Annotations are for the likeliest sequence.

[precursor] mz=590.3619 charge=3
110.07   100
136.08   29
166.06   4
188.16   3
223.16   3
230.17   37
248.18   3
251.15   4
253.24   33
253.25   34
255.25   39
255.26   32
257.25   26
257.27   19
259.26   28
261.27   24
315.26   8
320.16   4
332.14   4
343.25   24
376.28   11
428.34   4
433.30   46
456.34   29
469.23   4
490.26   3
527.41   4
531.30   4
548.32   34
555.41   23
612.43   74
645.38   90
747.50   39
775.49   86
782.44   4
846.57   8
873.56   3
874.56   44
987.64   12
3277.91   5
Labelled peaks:
* 376.28 = y1
* 433.30 = y2
* 548.32 = y3
* 645.38 = y4
* 782.44 = y5
* 343.25 = b1
* 456.34 = b2
* 555.41 = b3
* 612.43 = b4
* 775.49 = b5
* 874.56 = b6
* 987.64 = b7
* 531.30 = y3-NH3
* 315.26 = a1
* 428.34 = a2
* 527.41 = a3
* 747.50 = a5
* 846.57 = a6
* 223.16 = internal LH-CO
* 251.15 = internal LH
* 320.16 = internal VGY
* 110.07 = immonium H
* 136.08 = immonium Y
* 230.17 = whole tag
Shortlist:
* [+229.1629]-LLVGYVLHPDGK[+229.1629] | 99%
Formula: C78[13C]8H139N17[15N]2O20; Precursor mass error: -0.8 ppm; Matched intensity: 73%; Cleavages seen: 11 of 11; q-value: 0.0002; Protein: DUF7064 domain-containing protein (MGAL_10B035230, A0A8B6FXP2); Measured neutral mass: 1768.064 Da; Order not shown by the fragments: none

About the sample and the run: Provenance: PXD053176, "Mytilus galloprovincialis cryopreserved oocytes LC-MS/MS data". The sample comes from Mytilus galloprovincialis. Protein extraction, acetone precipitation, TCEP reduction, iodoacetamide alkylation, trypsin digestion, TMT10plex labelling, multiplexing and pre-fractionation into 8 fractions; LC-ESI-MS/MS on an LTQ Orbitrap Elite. Recorded for this sample: material: oocytes; multiplexed conditions: seawater control, DMSO 1.5 M, ethylene glycol 1.5 M, each cryoprotectant with flash freezing or monitored slow freezing; fraction: 7. The protein sample was treated with trypsin for digestion. Mass spectrometer used: LTQ Orbitrap Elite.